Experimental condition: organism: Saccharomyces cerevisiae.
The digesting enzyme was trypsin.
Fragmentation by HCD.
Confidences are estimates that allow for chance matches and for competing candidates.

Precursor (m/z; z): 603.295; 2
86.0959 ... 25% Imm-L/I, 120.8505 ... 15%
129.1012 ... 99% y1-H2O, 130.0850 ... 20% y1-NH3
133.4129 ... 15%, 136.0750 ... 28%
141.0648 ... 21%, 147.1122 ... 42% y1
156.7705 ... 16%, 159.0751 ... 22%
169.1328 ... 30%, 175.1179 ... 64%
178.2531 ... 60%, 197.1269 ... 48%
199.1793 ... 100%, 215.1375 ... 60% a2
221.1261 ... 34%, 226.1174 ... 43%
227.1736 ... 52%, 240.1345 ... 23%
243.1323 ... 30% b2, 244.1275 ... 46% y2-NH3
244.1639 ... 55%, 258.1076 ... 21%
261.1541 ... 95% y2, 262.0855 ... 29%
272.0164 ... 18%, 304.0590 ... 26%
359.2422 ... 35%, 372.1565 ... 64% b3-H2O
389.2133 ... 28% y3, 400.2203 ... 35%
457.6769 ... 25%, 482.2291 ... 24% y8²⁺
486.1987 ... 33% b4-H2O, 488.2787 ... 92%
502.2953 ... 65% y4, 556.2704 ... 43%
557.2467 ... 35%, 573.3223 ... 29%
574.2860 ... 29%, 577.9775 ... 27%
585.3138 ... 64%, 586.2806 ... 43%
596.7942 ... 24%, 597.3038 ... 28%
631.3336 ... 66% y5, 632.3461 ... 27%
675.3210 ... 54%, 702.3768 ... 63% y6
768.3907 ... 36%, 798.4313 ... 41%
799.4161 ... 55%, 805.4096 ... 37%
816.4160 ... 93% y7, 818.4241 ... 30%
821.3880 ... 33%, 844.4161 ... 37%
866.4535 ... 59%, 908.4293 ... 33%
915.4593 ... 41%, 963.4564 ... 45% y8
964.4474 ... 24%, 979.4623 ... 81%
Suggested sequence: ELM[Oxidation]NAELQNK
Estimated probability: 0.99
Alternative assignments: n/a
Modifications: oxidation on M3
Molecular formula: C49H84N14O19S
Explained intensity: 33%
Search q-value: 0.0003
Measured neutral mass: 1204.575 Da